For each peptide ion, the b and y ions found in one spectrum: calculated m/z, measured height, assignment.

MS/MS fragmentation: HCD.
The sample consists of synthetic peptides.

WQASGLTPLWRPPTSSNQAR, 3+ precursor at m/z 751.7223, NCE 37
175.1190 350 "y1"
246.1561 60 "y2"
315.1452 190 "b2"
386.1823 80 "b3"
479.2411 60 "y9++"
650.3312 110 "y11++"
662.3217 50 "y6"
706.8733 40 "y12++"
755.3997 490 "y13++"
805.9235 150 "y14++"
862.4656 70 "y15++"
890.9763 220 "y16++"
934.4923 450 "y17++"
957.4749 789 "y9"
970.0109 999 "y18++"
1034.0402 130 "y19++"

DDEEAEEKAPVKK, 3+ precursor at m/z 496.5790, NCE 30
147.1128 370 "y1"
231.0612 579 "b2"
236.1681 30 "y4++"
275.2078 140 "y2"
335.7342 30 "y6++"
360.1038 90 "b3"
400.2554 50 "y7++"
464.7767 110 "y8++"
471.3289 210 "y4"
489.1464 40 "b4"
500.2953 549 "y9++"
542.3661 150 "y5"
560.1835 30 "b5"
564.8166 559 "y10++"
629.3379 999 "y11++"
670.4610 60 "y6"
686.8514 460 "y12++"
799.5036 100 "y7"
928.5462 50 "y8"
999.5833 50 "y9"

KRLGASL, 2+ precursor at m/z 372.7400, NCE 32
132.1019 999 "y1"
219.1339 689 "y2"
263.6766 120 "b5++"
285.2033 120 "b2"
307.1927 160 "b6++"
455.3089 180 "b4"
526.3460 669 "b5"
613.3780 500 "b6"
616.3777 170 "y6"

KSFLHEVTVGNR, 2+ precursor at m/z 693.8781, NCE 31
175.1190 140 "y1"
216.1343 60 "b2"
289.1619 10 "y2"
346.1833 160 "y3"
363.2027 60 "b3"
445.2518 70 "y4"
456.2383 390 "y8++"
476.2867 160 "b4"
512.7803 110 "y9++"
546.2994 270 "y5"
586.3146 220 "y10++"
613.3456 210 "b5"
629.8306 390 "y11++"
645.3679 430 "y6"
742.3882 130 "b6"
774.4105 709 "y7"
841.4567 70 "b7"
911.4694 999 "y8"
942.5043 30 "b8"
1024.5535 260 "y9"
1041.5728 60 "b9"
1171.6218 100 "y10"
1212.6372 20 "b11"
1258.6538 140 "y11"

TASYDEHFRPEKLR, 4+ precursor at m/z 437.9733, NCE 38
173.0921 170 "b2"
175.1190 420 "y1"
288.2030 40 "y2"
321.7003 30 "y5++"
361.5454 110 "y8+++"
399.7509 90 "y6++"
416.2980 150 "y3"
442.9019 60 "y10+++"
473.2851 430 "y7++"
497.2564 50 "y11+++"
526.2671 20 "y12+++"
541.8145 500 "y8++"
545.3406 30 "y4"
606.3358 639 "y9++"
642.3933 380 "y5"
663.8493 999 "y10++"
745.3810 270 "y11++"
788.8970 150 "y12++"
945.5629 10 "y7"

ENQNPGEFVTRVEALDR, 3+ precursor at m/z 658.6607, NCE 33
175.1190 130 "y1"
244.0928 40 "b2"
372.1514 30 "b3"
474.2671 40 "y4"
480.2671 30 "y8++"
486.1943 10 "b4"
529.8013 40 "y9++"
603.3355 120 "y10++"
667.8568 50 "y11++"
696.3675 140 "y12++"
702.3781 10 "y6"
744.8939 999 "y13++"
801.9153 240 "y14++"
865.9446 80 "y15++"

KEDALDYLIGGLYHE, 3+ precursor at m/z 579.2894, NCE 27
148.0604 10 "y1"
285.1194 190 "y2"
338.1585 20 "y6++"
394.7005 190 "y7++"
418.1953 70 "b7++"
448.1827 100 "y3"
451.2425 10 "y8++"
474.7373 80 "b8++"
531.2793 20 "b9++"
557.2930 40 "b5"
561.2667 30 "y4"
618.2882 200 "y5"
672.3199 230 "b6"
675.3097 999 "y6"
788.3937 360 "y7"
835.3832 529 "b7"
901.4778 20 "y8"
948.4673 559 "b8"

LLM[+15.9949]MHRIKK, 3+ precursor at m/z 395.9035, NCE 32
147.1128 671 "y1"
227.1754 233 "b2"
275.2078 274 "y2"
341.2296 329 "y5++"
374.2108 55 "b3"
388.2918 82 "y3"
406.7498 479 "y6++"
480.2675 999 "y7++"
536.8095 848 "y8++"
544.3929 370 "y4"
681.4518 821 "y5"
798.4113 96 "b6"
812.4923 807 "y6"

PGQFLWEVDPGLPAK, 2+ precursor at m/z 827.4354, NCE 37
147.1128 190 "y1"
155.0815 130 "b2"
218.1499 160 "y2"
283.1401 749 "b3"
315.2027 999 "y3"
428.2867 60 "y4"
430.2085 300 "b4"
485.3082 30 "y5"
543.2925 130 "b5"
582.3610 869 "y6"
697.3879 50 "y7"
729.3719 40 "b6"
796.4564 40 "y8"
858.4145 60 "b7"
925.4989 60 "y9"
957.4828 30 "b8"
1072.5098 40 "b9"
1111.5782 80 "y10"
1224.6624 30 "y11"
1226.5841 30 "b11"
1371.7307 10 "y12"